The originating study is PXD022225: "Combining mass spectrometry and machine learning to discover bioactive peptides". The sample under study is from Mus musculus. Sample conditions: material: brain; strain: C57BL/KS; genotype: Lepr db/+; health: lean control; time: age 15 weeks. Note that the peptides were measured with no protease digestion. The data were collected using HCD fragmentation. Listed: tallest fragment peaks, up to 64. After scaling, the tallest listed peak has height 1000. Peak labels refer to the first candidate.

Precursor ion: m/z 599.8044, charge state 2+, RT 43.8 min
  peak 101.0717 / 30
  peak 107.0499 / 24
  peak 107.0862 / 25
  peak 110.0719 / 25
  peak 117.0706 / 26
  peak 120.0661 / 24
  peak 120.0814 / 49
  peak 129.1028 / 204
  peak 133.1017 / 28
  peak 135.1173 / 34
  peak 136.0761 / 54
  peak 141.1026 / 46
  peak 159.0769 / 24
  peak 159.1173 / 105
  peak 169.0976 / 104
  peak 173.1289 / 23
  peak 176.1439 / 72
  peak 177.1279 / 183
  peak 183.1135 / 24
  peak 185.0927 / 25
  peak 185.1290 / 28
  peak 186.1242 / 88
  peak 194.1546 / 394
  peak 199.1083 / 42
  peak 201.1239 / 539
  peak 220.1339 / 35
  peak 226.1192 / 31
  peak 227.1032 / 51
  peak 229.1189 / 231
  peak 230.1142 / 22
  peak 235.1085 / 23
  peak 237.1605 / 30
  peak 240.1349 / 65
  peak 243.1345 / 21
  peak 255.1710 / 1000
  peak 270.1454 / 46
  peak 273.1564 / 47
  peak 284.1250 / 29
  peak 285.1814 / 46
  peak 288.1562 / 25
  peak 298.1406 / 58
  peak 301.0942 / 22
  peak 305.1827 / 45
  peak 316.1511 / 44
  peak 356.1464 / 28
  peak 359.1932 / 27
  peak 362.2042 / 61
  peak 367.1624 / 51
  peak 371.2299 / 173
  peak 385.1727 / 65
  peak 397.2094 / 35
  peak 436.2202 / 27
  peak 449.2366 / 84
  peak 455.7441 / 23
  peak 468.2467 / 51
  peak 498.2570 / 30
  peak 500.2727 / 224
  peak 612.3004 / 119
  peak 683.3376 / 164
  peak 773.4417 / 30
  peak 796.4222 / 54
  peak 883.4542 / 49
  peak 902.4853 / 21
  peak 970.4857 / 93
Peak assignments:
120.0661: y1 +T
305.1827: y3 +KG
362.2042: y4 +G
449.2366: y5 +S
612.3004: y6 +Y
683.3376: y7 +A
796.4222: y8 +L
883.4542: y9 +S
970.4857: y10 +S
229.1189: b2 +DL
316.1511: b3 +S
159.0769: y2-H2O
298.1406: b3-H2O
385.1727: b4-H2O
498.2570: b5-H2O
201.1239: a2
288.1562: a3
273.1564: internal SGK
359.1932: internal SSLA
436.2202: internal YSGK
136.0761: immonium Y
Top candidate: DLSSLAYSGKGT (very strong, 99%)
Theoretical neutral mass: 1197.5877 Da
Precursor error: +5.4 ppm
Explained intensity: 34%
Protein match: Frataxin, mitochondrial (Fxn, O35943)
Measured neutral mass: 1197.594 Da